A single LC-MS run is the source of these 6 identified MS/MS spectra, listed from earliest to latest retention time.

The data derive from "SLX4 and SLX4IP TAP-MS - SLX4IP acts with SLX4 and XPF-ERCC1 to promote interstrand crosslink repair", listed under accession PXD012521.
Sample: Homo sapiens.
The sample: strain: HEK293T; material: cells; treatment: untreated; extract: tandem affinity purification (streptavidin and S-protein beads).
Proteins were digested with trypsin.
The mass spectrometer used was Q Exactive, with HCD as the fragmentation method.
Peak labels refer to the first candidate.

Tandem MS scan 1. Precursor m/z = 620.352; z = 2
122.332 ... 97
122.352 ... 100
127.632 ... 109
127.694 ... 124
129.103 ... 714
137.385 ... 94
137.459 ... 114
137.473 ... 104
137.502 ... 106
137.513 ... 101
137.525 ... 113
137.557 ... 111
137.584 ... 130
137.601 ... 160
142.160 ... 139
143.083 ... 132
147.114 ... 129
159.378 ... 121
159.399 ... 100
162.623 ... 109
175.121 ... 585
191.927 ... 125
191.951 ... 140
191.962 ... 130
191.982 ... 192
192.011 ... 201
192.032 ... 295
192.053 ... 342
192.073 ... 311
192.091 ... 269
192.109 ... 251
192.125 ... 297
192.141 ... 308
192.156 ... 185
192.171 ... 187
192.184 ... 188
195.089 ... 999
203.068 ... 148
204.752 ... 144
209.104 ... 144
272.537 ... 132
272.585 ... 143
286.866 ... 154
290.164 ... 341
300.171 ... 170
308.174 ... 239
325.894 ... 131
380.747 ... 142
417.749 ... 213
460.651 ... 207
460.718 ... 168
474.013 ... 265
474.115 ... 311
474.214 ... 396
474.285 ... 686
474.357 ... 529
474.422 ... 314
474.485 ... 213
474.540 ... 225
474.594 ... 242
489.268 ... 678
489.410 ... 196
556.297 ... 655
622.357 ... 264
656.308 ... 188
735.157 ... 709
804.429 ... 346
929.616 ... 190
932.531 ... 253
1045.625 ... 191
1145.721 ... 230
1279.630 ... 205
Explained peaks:
* 147.114 = y1
* 804.429 = y7
* 932.531 = y8
* 195.089 = b2
* 308.174 = b3
* 129.103 = y1-H2O
* 290.164 = b3-H2O
Best match: HGIKEVSGERK (prob. 0.98)
Mods: none | Monoisotopic mass: 1238.6731 Da | Bonds covered: 4 of 10 | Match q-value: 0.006 | Organism: Homo sapiens | Order taken from the database: H1-G2, E5-R10

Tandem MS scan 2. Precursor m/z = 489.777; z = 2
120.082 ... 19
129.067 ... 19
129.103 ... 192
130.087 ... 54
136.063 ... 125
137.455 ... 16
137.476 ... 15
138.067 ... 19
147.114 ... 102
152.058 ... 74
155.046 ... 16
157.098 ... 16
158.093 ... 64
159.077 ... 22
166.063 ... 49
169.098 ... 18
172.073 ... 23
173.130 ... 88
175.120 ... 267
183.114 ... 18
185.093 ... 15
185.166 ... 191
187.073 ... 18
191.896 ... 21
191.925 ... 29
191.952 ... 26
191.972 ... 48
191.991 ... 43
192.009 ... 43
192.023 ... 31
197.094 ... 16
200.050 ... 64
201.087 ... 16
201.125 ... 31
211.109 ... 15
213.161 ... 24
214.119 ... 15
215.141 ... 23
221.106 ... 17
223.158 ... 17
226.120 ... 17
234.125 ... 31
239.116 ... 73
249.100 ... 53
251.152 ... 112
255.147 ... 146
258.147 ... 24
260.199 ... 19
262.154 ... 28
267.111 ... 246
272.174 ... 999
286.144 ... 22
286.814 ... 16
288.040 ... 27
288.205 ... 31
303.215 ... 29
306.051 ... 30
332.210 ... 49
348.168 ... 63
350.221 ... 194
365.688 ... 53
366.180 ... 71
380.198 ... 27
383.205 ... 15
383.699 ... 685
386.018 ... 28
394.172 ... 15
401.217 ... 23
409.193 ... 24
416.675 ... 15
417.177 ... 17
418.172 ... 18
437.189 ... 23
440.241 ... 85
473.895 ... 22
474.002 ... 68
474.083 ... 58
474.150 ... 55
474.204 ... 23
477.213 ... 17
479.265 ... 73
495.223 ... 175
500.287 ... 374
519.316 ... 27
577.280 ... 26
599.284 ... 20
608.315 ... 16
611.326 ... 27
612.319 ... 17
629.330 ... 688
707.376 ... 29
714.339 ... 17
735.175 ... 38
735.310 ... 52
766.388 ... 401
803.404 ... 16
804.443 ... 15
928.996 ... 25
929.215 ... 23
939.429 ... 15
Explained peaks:
* 175.120 = y1
* 272.174 = y2
* 401.217 = y3
* 500.287 = y4
* 629.330 = y5
* 766.388 = y6
* 383.699 = y6++
* 440.241 = y7++
* 213.161 = b2
* 350.221 = b3
* 479.265 = b4
* 707.376 = b6
* 158.093 = y1-NH3
* 255.147 = y2-NH3
* 383.205 = y3-H2O
* 332.210 = b3-H2O
* 185.166 = a2
* 223.158 = internal LH-CO
* 239.116 = internal HE-CO
* 249.100 = internal HE-H2O
* 251.152 = internal LH
* 267.111 = internal HE
* 348.168 = internal HEV-H2O
* 366.180 = internal HEV
* 380.198 = internal LHE
* 495.223 = internal HEVE
Best match: VLHEVEPR (prob. 0.99)
Mods: none | Monoisotopic mass: 977.5294 Da | Bonds covered: 7 of 7 | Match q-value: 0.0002 | Organism: Homo sapiens | Order taken from the database: none

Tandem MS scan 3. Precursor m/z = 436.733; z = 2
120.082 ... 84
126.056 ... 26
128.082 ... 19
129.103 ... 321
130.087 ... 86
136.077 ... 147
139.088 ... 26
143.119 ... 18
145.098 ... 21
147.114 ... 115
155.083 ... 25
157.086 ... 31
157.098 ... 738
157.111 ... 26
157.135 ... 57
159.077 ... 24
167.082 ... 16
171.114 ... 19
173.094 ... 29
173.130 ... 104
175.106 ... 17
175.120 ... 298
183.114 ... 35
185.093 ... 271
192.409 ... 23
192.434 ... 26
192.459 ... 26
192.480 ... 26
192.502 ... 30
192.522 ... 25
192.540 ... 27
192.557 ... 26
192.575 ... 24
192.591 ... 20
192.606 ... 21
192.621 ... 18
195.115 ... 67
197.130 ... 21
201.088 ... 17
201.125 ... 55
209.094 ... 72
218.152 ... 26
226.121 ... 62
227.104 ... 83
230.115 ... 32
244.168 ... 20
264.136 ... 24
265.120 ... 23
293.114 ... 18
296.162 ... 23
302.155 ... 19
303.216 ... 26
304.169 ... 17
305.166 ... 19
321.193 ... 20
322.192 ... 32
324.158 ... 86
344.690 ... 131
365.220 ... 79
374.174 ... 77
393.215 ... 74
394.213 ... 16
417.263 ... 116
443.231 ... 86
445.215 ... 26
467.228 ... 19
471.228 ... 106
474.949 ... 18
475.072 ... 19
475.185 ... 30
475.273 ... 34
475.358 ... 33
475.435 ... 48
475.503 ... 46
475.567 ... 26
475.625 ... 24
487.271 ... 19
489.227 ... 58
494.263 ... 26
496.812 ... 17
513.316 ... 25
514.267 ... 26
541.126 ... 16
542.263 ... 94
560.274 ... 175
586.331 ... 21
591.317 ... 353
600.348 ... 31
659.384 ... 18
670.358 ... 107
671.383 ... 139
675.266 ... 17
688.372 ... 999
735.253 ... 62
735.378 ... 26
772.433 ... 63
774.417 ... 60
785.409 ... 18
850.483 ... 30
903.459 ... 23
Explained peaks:
* 147.114 = y1
* 218.152 = y2
* 365.220 = y3
* 494.263 = y4
* 591.317 = y5
* 296.162 = y5++
* 688.372 = y6
* 344.690 = y6++
* 393.215 = y7++
* 185.093 = b2
* 129.103 = y1-H2O
* 130.087 = y1-NH3
* 201.125 = y2-NH3
* 670.358 = y6-H2O
* 167.082 = b2-H2O
* 264.136 = b3-H2O
* 157.098 = a2
* 195.115 = internal PP
* 209.094 = internal PE-H2O
* 227.104 = internal PE
* 324.158 = internal PPE
* 374.174 = internal PEF
* 471.228 = internal PPEF
* 542.263 = internal PPEFA
* 120.082 = Imm-F
Best match: SPPPEFAK (prob. 0.99)
Mods: none | Monoisotopic mass: 871.4440 Da | Bonds covered: 7 of 7 | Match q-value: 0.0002 | Organism: Homo sapiens | Order taken from the database: none
Probable co-eluting peptide: NKYEDEINKR/3 at m/z 436.89, with y1 175.120, y2 303.216, y3 417.263, y5 659.384, y6 774.417, y7 903.459

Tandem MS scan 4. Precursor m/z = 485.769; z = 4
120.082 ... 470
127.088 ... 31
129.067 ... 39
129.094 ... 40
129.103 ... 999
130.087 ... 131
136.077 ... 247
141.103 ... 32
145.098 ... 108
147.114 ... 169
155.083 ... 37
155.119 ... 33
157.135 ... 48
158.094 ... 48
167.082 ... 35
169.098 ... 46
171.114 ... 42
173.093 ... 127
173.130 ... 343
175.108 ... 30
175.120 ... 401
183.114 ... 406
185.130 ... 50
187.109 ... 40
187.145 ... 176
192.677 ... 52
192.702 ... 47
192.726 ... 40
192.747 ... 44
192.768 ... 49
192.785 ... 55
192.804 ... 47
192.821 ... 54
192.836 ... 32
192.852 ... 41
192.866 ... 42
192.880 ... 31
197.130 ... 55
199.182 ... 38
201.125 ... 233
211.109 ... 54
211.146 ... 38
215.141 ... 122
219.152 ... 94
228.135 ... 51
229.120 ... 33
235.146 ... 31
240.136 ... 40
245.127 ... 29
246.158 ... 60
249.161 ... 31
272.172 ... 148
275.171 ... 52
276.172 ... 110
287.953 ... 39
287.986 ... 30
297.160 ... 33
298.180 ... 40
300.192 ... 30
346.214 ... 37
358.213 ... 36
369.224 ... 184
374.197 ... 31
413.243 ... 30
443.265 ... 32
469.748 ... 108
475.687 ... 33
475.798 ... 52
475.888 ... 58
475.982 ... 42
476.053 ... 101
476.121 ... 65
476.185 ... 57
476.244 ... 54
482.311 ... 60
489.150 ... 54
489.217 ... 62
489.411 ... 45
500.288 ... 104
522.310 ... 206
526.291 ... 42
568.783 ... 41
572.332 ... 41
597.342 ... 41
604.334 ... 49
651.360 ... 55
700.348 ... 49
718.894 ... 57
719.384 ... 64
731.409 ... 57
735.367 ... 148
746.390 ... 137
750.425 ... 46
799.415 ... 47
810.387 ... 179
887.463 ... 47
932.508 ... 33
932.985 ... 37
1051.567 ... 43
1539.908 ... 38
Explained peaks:
* 147.114 = y1
* 275.171 = y3
* 346.214 = y4
* 443.265 = y5
* 500.288 = y6
* 810.387 = y8
* 469.748 = y9++
* 1051.567 = y10
* 526.291 = y10++
* 604.334 = y12++
* 718.894 = y14++
* 229.120 = b2
* 129.103 = y1-H2O
* 130.087 = y1-NH3
* 746.390 = y8-CH4SO
* 572.332 = y12-CH4SO++
* 211.109 = b2-H2O
* 201.125 = a2
* 297.160 = internal PAGA
* 358.213 = internal KTQ
* 120.082 = Imm-F
* 136.077 = Imm-Y
Best match: EVFKTQGVIKYM(+15.99)GPAGAK (prob. 0.99)
Mods: oxidation on M12 | Monoisotopic mass: 1939.0237 Da | Bonds covered: 11 of 17 | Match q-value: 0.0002 | Organism: Homo sapiens | Order taken from the database: E1-V2, F3-K4, T5-Q6, G7-V8, Y11-M12, G16-A17

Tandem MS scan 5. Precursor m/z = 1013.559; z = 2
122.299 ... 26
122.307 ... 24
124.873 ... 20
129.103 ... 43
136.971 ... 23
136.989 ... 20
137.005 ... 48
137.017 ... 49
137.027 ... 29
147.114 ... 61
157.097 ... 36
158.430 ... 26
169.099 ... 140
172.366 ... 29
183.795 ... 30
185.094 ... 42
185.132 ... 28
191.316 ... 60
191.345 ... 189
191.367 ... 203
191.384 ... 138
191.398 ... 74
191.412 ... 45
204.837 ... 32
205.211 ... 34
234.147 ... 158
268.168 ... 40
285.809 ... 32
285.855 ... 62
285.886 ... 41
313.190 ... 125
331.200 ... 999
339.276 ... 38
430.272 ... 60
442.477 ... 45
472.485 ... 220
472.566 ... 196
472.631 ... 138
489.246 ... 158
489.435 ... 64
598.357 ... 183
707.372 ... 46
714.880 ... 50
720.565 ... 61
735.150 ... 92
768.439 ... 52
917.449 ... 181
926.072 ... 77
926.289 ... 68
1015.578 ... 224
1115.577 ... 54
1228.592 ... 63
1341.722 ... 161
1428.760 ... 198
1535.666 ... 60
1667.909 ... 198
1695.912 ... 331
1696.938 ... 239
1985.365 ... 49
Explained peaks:
* 147.114 = y1
* 234.147 = y2
* 331.200 = y3
* 430.272 = y4
* 598.357 = y6
* 917.449 = b10
* 1341.722 = b14
* 1428.760 = b15
* 714.880 = b15++
* 1695.912 = b18
* 129.103 = y1-H2O
* 313.190 = y3-H2O
* 1667.909 = a18
* 157.097 = internal VG
* 169.099 = internal PA
* 185.094 = internal SP
* 268.168 = internal PAV
Best match: SRGGTSQVGSPTLLSPAVPSK (prob. 0.90)
Mods: none | Monoisotopic mass: 2025.0855 Da | Bonds covered: 7 of 20 | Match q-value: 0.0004 | Organism: Homo sapiens | Order taken from the database: S1-S10, P11-L14, P16-A17

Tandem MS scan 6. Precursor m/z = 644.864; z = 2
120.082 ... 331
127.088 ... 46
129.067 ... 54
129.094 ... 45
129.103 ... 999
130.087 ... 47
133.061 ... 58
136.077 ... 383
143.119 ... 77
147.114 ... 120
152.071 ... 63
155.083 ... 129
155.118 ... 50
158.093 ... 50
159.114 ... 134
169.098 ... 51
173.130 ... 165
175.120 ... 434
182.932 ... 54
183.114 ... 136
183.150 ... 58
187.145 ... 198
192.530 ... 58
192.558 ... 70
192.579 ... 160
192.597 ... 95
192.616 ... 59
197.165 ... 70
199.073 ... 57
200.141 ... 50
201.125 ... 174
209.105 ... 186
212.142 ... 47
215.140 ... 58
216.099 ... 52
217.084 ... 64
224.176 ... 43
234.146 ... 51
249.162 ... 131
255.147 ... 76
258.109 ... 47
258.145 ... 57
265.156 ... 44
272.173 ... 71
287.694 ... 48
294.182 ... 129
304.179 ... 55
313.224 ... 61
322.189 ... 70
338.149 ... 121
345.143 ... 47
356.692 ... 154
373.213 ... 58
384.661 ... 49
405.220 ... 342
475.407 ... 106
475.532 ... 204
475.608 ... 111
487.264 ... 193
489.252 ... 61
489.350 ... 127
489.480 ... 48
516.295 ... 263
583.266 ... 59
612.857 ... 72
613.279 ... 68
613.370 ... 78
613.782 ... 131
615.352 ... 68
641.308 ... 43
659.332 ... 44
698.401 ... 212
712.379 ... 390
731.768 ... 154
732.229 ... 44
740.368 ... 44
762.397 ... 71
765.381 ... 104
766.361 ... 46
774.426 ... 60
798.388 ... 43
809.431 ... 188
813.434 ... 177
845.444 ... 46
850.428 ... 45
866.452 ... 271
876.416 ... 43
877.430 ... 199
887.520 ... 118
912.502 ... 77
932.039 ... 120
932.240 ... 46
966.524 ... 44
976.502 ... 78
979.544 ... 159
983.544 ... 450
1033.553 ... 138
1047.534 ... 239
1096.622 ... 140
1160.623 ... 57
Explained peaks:
* 175.120 = y1
* 487.264 = y4
* 976.502 = y9
* 1047.534 = y10
* 1160.623 = y11
* 313.224 = b3
* 158.093 = y1-NH3
* 224.176 = b2-H2O
* 698.401 = b7-NH3
Best match: KLAALMSSPQSR (prob. 0.90)
Mods: none | Monoisotopic mass: 1287.6969 Da | Bonds covered: 5 of 11 | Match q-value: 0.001 | Organism: Homo sapiens | Order taken from the database: A4-S8, P9-S11